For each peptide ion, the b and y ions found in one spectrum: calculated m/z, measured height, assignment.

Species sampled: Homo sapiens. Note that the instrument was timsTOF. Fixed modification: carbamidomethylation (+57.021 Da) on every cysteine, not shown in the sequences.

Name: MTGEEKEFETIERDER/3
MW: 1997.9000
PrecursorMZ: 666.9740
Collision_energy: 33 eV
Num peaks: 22
233.10 30 b2+
288.15 50 y4++
290.12 74 b3+
304.16 73 y2+
409.21 20 y6++
419.16 7 b4+
459.74 42 y7++
597.79 66 y9++
662.31 100 y10++
726.36 79 y11++
790.87 63 b13++
790.88 63 y12++
805.34 23 b7+
848.38 98 b14++
855.40 28 y13++
883.91 88 y14++
912.90 36 b15++
918.46 55 y7+
934.44 60 y15++
1081.45 24 b9+
1194.57 21 y9+
1295.58 23 b11+

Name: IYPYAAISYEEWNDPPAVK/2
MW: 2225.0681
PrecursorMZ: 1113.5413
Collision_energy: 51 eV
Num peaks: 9
511.32 97 y5+
608.31 48 b5+
626.35 62 y6+
679.34 29 b6+
740.39 58 y7+
792.43 100 b7+
926.47 69 y8+
1055.52 58 y9+
1347.62 55 y11+

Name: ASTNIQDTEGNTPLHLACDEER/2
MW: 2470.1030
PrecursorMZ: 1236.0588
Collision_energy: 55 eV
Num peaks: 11
487.25 11 b5+
548.23 19 y4+
708.26 90 y5+
730.34 58 b7+
779.30 100 y6+
892.38 38 y7+
960.43 69 b9+
1017.45 55 b10+
1029.44 50 y8+
1131.49 51 b11+
1239.58 64 y10+

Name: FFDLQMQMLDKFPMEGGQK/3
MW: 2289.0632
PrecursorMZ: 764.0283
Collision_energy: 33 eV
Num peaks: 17
295.14 39 b2+
389.21 55 y4+
410.17 67 b3+
511.26 13 y9++
518.26 36 y5+
523.26 42 b4+
651.31 41 b5+
690.84 38 y12++
746.35 35 y7+
772.87 100 b12++
820.39 45 y14++
884.41 34 y15++
893.42 25 y8+
940.96 36 y16++
998.47 52 y17++
1041.45 52 b8+
1072.00 32 y18++

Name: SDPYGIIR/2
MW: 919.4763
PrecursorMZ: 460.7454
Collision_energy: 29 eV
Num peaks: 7
288.20 29 y2+
401.29 47 y3+
458.31 88 y4+
520.20 100 b5+
621.37 94 y5+
718.42 68 y6+
833.45 47 y7+

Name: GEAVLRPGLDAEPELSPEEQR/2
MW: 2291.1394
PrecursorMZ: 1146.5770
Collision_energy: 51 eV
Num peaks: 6
258.11 81 b3+
432.22 100 y3+
626.36 36 b6+
658.32 13 y5+
1084.53 38 y9+
1284.61 32 y11+

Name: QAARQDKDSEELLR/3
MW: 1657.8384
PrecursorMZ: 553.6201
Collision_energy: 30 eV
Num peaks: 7
288.20 51 y2+
401.29 42 y3+
457.23 51 b8++
530.33 41 y4+
629.79 60 b11++
730.38 37 y12++
765.90 100 y13++

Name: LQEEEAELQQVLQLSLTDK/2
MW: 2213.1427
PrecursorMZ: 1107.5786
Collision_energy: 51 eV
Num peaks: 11
500.24 62 b4+
629.28 48 b5+
676.39 100 y6+
700.31 47 b6+
804.45 64 y7+
829.36 39 b7+
917.53 54 y8+
1016.60 50 y9+
1070.50 51 b9+
1198.56 32 b10+
1272.72 30 y11+

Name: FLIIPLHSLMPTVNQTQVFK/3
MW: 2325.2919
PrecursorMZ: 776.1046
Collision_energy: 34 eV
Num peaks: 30
261.16 25 b2+
294.18 51 y2+
374.24 44 b3+
393.25 40 y3+
417.77 63 b7++
432.73 18 y7++
461.28 59 b8++
482.27 100 y8++
487.33 35 b4+
517.82 67 b9++
521.31 63 y4+
581.32 10 y10++
622.36 65 y5+
646.84 65 y11++
731.93 34 b13++
750.41 42 y6+
815.42 86 y14++
834.52 54 b7+
852.98 54 b15++
864.46 49 y7+
920.49 20 y16++
963.53 60 y8+
977.03 69 y17++
1033.58 37 y18++
1034.64 31 b9+
1064.57 61 y9+
1090.60 66 b19++
1161.63 8 y10+
1165.68 58 b10+
1405.75 6 y12+